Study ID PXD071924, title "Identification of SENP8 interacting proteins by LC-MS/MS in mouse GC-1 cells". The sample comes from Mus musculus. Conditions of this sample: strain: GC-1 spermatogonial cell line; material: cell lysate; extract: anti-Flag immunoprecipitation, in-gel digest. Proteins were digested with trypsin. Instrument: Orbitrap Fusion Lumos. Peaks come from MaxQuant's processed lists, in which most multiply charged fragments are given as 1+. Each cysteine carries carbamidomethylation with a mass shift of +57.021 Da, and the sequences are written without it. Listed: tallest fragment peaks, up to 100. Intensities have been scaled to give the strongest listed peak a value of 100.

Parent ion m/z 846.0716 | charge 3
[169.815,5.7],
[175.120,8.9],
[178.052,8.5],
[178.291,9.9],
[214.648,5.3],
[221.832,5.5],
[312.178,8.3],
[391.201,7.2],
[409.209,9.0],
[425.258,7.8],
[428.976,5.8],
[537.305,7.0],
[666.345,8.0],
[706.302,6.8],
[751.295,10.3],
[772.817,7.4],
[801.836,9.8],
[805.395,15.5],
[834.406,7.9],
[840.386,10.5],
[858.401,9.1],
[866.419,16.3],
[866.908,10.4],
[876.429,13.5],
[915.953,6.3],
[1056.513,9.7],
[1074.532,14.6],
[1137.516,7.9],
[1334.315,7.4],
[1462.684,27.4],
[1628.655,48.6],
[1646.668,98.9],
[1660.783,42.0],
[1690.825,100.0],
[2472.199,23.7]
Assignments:
- y14, 1660.783
- y12, 1462.684
- y15^2, 866.419
- b6, 805.395
- b9, 1074.532
- b7, 876.429
- prec-NH3^3, 840.386
- b15^2, 866.908
- b9-H2O, 1056.513
- b7-H2O, 858.401
- y1, 175.120
- y2, 312.178
- y9, 1137.516
- y3, 425.258
- b3, 391.201
- y16^2, 915.953
Best match: KFDEWVAPTPEVADM(ox)QNHLHR
Posterior probability: 0.99
Other contenders: none
Theoretical neutral mass: 2535.1965 Da | Backbone bonds with an ion: 10 of 20 | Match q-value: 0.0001 | Protein match: Activating signal cointegrator 1 complex subunit 2 (Ascc2, Q91WR3)